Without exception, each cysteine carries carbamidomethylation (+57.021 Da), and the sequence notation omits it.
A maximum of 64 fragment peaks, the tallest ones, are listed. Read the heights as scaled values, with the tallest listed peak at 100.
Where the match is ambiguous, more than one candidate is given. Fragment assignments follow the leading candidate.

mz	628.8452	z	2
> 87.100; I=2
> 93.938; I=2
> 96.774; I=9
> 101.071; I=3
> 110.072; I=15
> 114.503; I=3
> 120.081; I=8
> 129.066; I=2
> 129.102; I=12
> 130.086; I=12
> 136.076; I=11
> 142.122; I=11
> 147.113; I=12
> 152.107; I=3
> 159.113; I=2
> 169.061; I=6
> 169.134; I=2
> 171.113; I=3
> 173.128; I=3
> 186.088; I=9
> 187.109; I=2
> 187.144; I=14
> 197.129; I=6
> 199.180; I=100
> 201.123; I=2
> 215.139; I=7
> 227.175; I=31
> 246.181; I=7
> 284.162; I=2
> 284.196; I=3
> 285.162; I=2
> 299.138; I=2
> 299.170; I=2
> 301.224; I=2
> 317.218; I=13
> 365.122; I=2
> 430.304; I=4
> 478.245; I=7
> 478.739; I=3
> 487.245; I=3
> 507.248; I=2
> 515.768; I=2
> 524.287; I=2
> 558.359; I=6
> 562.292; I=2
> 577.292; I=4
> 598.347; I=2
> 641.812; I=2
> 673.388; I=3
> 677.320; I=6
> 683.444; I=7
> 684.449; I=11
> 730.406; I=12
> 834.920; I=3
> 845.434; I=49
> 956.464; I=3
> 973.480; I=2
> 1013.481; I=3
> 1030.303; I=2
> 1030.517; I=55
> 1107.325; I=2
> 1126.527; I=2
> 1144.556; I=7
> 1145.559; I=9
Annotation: a2 = 199.180; y10 = 1030.517; y8 = 845.434; b2 = 227.175; y3 = 317.218; y1-H2O = 129.102; y1-NH3 = 130.086; y1 = 147.113; y7 = 730.406; int(GQ) = 186.088; y9-H2O^2 = 478.245; y5 = 558.359; y4 = 430.304; y9-NH3^2 = 478.739; int(IG) = 171.113; y6 = 673.388; b3 = 284.196; y9-NH3 = 956.464; y10-NH3 = 1013.481; imm. Q = 101.071; y9^2 = 487.245; y10-NH3^2 = 507.248; y10^2 = 515.768; int(IGQ) = 299.170
Sequence: LIGQN(+0.98)GDQLGIK
Estimated probability: 0.99
Chemical formula: C54H93N15O19
Mass error: -1.1 ppm
Bond coverage: 9 of 11
Source protein: Translation initiation factor IF-3 (infC, P55872)
Protein positions: 19-30
Organism: Bacillus subtilis
Observed mass: 1255.676 Da
Stretches of unproven order: G10-I11

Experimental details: Species in the dataset: Escherichia coli and Bacillus subtilis subsp. subtilis 6051-HGW. The sample: strain: ATCC 6051; material: cells; medium: Bacillus minimal medium with glucose; treatment: glucose-2-13C labeling; dose: 0% 13C2 glucose (natural abundance). Enzyme used for proteolysis: trypsin. The instrument was Q Exactive Plus, and the fragmentation method was HCD.